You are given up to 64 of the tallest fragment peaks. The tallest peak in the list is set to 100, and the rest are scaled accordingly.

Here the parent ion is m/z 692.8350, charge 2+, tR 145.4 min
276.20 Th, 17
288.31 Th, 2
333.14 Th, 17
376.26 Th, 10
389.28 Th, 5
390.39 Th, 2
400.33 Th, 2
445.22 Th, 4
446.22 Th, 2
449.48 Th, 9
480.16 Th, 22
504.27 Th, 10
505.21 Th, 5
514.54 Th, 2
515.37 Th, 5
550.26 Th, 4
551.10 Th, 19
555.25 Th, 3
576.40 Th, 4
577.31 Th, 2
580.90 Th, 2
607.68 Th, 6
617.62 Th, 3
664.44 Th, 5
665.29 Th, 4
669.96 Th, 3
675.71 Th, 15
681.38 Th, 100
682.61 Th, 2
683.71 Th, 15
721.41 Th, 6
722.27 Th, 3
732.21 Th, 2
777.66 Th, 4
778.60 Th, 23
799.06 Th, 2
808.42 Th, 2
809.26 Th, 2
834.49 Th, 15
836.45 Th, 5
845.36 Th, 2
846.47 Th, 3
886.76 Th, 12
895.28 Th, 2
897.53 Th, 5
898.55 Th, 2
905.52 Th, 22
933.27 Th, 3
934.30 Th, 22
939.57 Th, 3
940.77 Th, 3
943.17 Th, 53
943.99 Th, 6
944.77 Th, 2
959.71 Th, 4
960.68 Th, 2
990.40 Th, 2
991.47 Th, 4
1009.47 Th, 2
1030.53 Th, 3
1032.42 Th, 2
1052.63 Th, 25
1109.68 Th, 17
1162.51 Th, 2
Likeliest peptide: [TMT6plex]-MATMGLAFGPC[Carbamidomethyl] (high)
Calculated monoisotopic mass: 1383.6552 Da
Mass error: +0.2 ppm
Intensity explained: 31%
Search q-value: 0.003
From protein: Narbonolide/10-deoxymethynolide synthase PikA1 (PAPYR_8948, A0ABQ8U9J5)
Location: 12740-12750
Organism: Paratrimastix pyriformis
Neutral mass: 1383.655 Da
Order taken from the database: M1-L6, P10-C11
Assignments:
1052.63,b8
905.52,b7
480.16,y4
551.10,y5
333.14,y3
1109.68,b9
276.20,y2
683.71,precursor-H2O^2
834.49,b6
515.37,b3-H2O

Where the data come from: The biological source of the sample is Paratrimastix pyriformis. Recorded for this sample: material: cells; tmt channels: differential centrifugation subcellular fractions (LOPIT). The peptides result from digestion with trypsin. Which instrument and fragmentation? Orbitrap Fusion and CID. Fragment tolerance: 0.5 m/z.